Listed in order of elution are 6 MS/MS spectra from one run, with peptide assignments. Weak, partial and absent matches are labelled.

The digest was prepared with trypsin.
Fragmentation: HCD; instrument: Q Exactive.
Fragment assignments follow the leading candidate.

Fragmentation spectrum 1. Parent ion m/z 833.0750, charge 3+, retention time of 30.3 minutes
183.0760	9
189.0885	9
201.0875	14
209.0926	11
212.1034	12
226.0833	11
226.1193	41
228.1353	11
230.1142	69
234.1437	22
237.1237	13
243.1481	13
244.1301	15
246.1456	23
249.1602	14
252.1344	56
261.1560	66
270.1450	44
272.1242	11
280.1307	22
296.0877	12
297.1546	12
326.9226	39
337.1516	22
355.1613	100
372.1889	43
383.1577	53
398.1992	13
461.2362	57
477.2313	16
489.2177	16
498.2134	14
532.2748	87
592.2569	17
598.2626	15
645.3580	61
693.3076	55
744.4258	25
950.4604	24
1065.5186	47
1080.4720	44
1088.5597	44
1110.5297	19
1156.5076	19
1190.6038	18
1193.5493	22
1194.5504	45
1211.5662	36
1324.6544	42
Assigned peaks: y2 +NK = 261.16; y4 +AE = 461.24; y5 +A = 532.27; y6 +L = 645.36; y7 +V = 744.43; y10 +D(na)TQ = 1110.53; y12 +LT = 1324.65; y18++ = 950.46; b2 +EA = 201.09; y2-NH3 = 244.13; y3-H2O = 372.19; y11-NH3 = 1194.55; b2-H2O = 183.08; b3-H2O = 280.13; b12-NH3 = 1156.51; a3 = 270.15; internal-ST = 189.09; internal-TQ-H2O = 212.10; internal-QV = 228.14; internal-TQ = 230.11; internal-AAE = 272.12
Call: EAPATQASSTTQLTDTQVLAAENK + a sodium ion in place of a proton (+21.982 Da) (site open) 40%; else another sequence or form 60%

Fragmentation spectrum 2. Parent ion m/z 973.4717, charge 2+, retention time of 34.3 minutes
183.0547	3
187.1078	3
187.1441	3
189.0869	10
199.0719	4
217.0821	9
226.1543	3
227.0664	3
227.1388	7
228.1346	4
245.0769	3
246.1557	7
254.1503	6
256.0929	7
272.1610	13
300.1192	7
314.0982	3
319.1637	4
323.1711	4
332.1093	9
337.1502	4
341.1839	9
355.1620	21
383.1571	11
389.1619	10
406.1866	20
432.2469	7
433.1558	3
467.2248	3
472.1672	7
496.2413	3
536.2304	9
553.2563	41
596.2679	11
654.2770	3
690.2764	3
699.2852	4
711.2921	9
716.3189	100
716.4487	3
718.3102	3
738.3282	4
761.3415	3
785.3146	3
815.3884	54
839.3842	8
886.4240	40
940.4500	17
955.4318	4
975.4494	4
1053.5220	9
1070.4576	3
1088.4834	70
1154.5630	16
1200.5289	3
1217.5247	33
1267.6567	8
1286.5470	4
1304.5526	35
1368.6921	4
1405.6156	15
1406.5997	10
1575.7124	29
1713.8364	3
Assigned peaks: y2 +AR = 246.16; y3 +C(cam) = 406.19; y4 +F = 553.26; y5 +Y = 716.32; y6 +V = 815.39; y7 +A = 886.42; y9 +DS = 1088.48; y10 +E = 1217.52; y11 +S = 1304.55; y3-NH3 = 389.16; y4-NH3 = 536.23; y5-NH3 = 699.29; y11-H2O = 1286.55; internal-SE-CO = 189.09; internal-SE-H2O = 199.07; internal-SE = 217.08; internal-ED-H2O = 227.07; internal-ED = 245.08; internal-SED-H2O = 314.10; internal-SED = 332.11
Call: QLSSLISEDSAVYFC(cam)AR 99%
PTMs: carbamidomethylation on C15 | Molecular formula: C84H132N22O29S | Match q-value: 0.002 | Peptide ends: one end was not made by the enzyme

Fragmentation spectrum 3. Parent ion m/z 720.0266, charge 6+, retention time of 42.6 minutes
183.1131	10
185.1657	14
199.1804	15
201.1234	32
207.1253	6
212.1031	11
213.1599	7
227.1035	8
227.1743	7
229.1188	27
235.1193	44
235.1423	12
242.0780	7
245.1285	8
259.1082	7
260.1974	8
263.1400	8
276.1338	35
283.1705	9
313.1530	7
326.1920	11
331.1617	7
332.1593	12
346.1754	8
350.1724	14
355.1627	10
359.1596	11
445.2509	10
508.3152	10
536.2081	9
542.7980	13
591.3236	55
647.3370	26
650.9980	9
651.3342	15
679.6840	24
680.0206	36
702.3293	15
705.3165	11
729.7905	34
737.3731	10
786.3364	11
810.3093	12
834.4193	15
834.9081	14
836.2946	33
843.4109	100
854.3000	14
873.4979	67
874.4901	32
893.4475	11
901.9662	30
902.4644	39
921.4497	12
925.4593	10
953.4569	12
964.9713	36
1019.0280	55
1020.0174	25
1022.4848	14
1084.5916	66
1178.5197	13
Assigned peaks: y5 = 591.32; y8 +PGK = 873.50; y10 +PN = 1084.59; y10++ = 542.80; y17++ = 901.97; y18+++ +H = 647.34; y19++ +P = 1019.03; y19+++ = 679.68; b2 +FQ = 276.13; y17-NH3++ = 893.45; b2-NH3 = 259.11; b6-H2O = 702.33; b13-H2O++ = 729.79; b14-H2O++ = 786.34; internal-VYS-H2O = 332.16; internal-PFT = 346.18; internal-VYS = 350.17; internal-PGHED = 536.21; y19+++ 13C = 680.02; y17++ 13C = 902.46
Call: FQM(ox)SLPGHEDC(cam)GTILIVYSIPHGIQGPEHPNPGKPFTAR picked at isotope +1 45%; else FQMSLP(ox)GHEDC(cam)GTILIVYSIPHGIQGPEHPNPGKPFTAR picked at isotope +1 10%; else another sequence or form 45%
The doubt is over which residue is modified.

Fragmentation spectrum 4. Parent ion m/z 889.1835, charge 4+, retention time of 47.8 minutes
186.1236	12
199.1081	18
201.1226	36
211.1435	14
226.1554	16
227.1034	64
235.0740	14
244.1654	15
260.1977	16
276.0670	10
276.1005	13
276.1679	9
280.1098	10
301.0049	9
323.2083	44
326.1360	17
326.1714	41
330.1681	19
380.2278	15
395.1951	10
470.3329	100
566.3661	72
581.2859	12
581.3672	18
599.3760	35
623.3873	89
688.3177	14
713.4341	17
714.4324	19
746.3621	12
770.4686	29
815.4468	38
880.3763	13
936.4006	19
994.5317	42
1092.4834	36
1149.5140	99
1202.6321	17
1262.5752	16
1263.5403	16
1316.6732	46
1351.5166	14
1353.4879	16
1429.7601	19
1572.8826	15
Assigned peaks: y2 +LK = 260.20; y4 +PL = 470.33; y5 +E = 599.38; y7 +TD = 815.45; y11 = 1202.63; y12 +N = 1316.67; y13 +I = 1429.76; b2 +IS = 201.12; b15++ = 880.38; b22++ = 1262.58; y5-H2O = 581.37
Call: ISM(ox)QC(cam)FDFTDSKGEPLHIINSSNVTDEPLLK picked at isotope +2 85%; else another sequence or form 15%
PTMs: oxidation on M3 and carbamidomethylation on C5 | Molecular formula: C154H243N39O53S2 | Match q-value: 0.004

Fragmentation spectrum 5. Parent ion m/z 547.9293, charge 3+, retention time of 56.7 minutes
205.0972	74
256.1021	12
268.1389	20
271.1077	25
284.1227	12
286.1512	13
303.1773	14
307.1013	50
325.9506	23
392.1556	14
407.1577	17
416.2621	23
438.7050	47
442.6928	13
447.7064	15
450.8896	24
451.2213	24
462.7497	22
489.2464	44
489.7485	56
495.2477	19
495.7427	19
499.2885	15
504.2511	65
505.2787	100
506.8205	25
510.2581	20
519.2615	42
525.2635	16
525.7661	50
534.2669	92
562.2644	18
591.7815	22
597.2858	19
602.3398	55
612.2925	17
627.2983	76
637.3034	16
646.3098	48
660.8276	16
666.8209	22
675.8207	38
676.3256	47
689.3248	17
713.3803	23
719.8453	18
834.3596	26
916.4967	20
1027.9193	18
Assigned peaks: y2 +QR = 303.18; y3 +L = 416.26; y4 +W = 602.34; y7 +SVQ = 916.50; y9++ +D(ca)I = 591.78; y10++ +A = 627.30; y11++ +P = 675.82; y11+++ = 450.89; b2 +GF = 205.10; y2-NH3 = 286.15; y5-NH3 = 713.38; y11-H2O++ = 666.82; y11+++ 13C = 451.22; y11++ 13C = 676.33
Call: GFSPADISVQWLQR and a calcium ion in place of two protons (+37.947 Da), position not fixed by the fragments 90%

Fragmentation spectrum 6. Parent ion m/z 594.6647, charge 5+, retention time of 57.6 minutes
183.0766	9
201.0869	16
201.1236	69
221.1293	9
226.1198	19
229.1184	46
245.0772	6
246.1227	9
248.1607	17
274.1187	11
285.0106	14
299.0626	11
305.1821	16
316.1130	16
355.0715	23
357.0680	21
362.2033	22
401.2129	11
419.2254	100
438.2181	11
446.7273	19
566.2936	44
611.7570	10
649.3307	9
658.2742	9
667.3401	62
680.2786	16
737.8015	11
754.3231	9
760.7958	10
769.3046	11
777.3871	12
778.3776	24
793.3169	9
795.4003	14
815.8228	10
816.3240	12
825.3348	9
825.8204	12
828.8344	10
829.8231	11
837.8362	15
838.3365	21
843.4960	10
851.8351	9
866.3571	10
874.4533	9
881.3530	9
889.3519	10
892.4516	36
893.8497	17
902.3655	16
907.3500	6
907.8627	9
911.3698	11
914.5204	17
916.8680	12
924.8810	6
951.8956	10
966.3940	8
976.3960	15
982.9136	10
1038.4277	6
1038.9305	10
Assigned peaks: no ion series assigned
Call: not identified